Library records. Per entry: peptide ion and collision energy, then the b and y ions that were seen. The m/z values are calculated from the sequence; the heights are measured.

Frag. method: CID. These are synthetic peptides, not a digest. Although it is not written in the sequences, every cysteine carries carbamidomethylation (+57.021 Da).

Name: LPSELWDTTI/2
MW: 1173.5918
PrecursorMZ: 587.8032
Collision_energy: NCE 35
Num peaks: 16
211.1441 2 b2+
233.1496 7 y2+
298.1761 3 b3+
334.1973 4 y3+
427.2187 6 b4+
449.2242 61 y4+
540.3028 36 b5+
635.3035 28 y5+
726.3821 100 b6+
748.3876 3 y6+
841.4091 12 b7+
877.4302 2 y7+
942.4567 15 b8+
964.4622 1 y8+
1043.5044 89 b9+
1061.5150 15 y9+

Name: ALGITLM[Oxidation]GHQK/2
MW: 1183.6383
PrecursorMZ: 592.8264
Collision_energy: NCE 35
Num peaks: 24
185.1284 7 b2+
242.1499 18 b3+
275.1714 9 y2+
355.2340 11 b4+
365.1892 1 y6++
412.2303 6 y3+
415.7131 6 y7++
456.2816 8 b5+
469.2518 36 y4+
472.2551 12 y8++
500.7658 94 y9++
519.7737 1 b10++
557.3079 16 y10++
569.3657 4 b6+
616.2872 20 y5+
716.4011 3 b7+
729.3712 24 y6+
773.4226 1 b8+
830.4189 100 y7+
910.4815 25 b9+
943.5030 3 y8+
1000.5244 25 y9+
1038.5400 12 b10+
1113.6085 1 y10+

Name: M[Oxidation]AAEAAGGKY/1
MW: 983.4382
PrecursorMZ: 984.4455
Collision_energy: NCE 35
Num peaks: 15
290.1169 2 b3+
310.1761 2 y2+
367.1976 8 y3+
419.1595 4 b4+
424.2191 26 y4+
490.1966 18 b5+
495.2562 51 y5+
561.2337 30 b6+
566.2933 85 y6+
618.2552 33 b7+
675.2767 47 b8+
695.3359 53 y7+
766.3730 30 y8+
803.3716 100 b9+
837.4101 5 y9+

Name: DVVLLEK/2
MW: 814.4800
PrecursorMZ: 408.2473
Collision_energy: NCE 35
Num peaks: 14
147.1128 1 y1+
215.1026 33 b2+
251.6654 1 y4++
276.1554 2 y2+
301.1996 1 y5++
314.1711 7 b3+
350.7338 1 y6++
389.2395 4 y3+
427.2551 2 b4+
502.3235 14 y4+
540.3392 2 b5+
601.3920 100 y5+
669.3818 2 b6+
700.4603 1 y6+

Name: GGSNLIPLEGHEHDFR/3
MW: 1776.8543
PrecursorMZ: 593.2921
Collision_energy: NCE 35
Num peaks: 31
175.1190 1 y1+
202.0822 1 b3+
219.1108 1 y3++
287.6403 1 y4++
316.1252 1 b4+
322.1874 12 y2+
352.1616 1 y5++
420.6910 1 y6++
429.2092 12 b5+
437.2143 1 y3+
449.2017 2 y7++
538.2802 1 b11++
542.2933 14 b6+
570.2651 1 y9++
602.8015 1 b12++
618.7914 70 y10++
671.3309 1 b13++
675.3335 100 y11++
703.3158 1 y5+
728.8444 9 b14++
731.8755 18 y12++
752.4301 1 b8+
788.8970 15 y13++
802.3786 2 b15++
832.4130 2 y14++
840.3748 1 y6+
881.4727 1 b9+
897.3962 1 y7+
1026.4388 1 y8+
1075.5531 1 b11+
1236.5756 1 y10+

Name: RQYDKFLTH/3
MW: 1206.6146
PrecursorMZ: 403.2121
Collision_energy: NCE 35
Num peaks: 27
129.0659 17 y2++
143.0871 1 b2++
156.0768 57 y1+
224.6188 1 b3++
257.1244 23 y2+
259.1421 22 y4++
282.1323 1 b4++
285.1670 14 b2+
323.1896 30 y5++
346.1797 3 b5++
370.2085 37 y3+
380.7030 5 y6++
419.7140 25 b6++
448.2303 22 b3+
462.2347 9 y7++
476.2560 11 b7++
517.2769 100 y4+
526.2640 7 y8++
526.7798 13 b8++
563.2573 82 b4+
645.3719 4 y5+
691.3522 21 b5+
760.3988 1 y6+
838.4206 1 b6+
923.4622 1 y7+
951.5047 1 b7+
1051.5208 1 y8+